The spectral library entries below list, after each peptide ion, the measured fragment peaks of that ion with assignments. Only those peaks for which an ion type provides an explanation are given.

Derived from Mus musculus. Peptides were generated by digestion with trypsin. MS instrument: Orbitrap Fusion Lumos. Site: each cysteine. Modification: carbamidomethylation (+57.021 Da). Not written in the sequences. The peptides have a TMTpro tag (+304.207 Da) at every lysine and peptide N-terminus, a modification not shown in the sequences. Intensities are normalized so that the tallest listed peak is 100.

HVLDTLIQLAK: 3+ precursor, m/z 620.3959
101.071 8 = immonium Q
110.072 7 = immonium H
221.642 16 = b1^2
242.152 6 = internal IQ
271.176 27 = b2^2
305.216 10 = intact tag
312.158 7 = internal LDT-H2O
327.718 21 = b3^2
330.168 6 = internal LDT
385.232 84 = b4^2
414.279 6 = a1
426.751 100 = b5-H2O^2
435.756 59 = b5^2
442.275 62 = b1
451.322 45 = y1
483.293 12 = b6-H2O^2
492.304 9 = b6^2
522.359 63 = y2
541.344 43 = b2
635.444 32 = y3
654.430 16 = b3
746.470 13 = y4-NH3
763.507 12 = y4
769.458 17 = b4
852.492 12 = b5-H2O
870.504 13 = b5
983.593 10 = b6
Conf.: very strong, 99%

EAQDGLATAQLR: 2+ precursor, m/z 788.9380
175.120 30 = y1
271.178 5 = y2-NH3
288.204 6 = y2
305.217 10 = intact tag
406.266 7 = a1
434.259 23 = b1
487.298 6 = y4
505.298 7 = b2
588.348 7 = y5
633.359 6 = b3
659.392 5 = y6
748.384 15 = b4
805.406 24 = b5
812.459 5 = y8-NH3
829.491 100 = y8
918.490 9 = b6
927.489 4 = y9-NH3
944.513 10 = y9
989.521 8 = b7
1072.593 7 = y10
1143.619 24 = y11
1402.741 5 = b11
Conf.: very strong, 99%

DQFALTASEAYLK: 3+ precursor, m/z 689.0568
120.081 41 = immonium F
136.076 24 = immonium Y
451.322 83 = y1
548.298 40 = b2
564.408 40 = y2
695.372 48 = b3
727.470 22 = y3
766.409 100 = b4
798.510 10 = y4
879.495 34 = b5
Conf.: very strong, 99%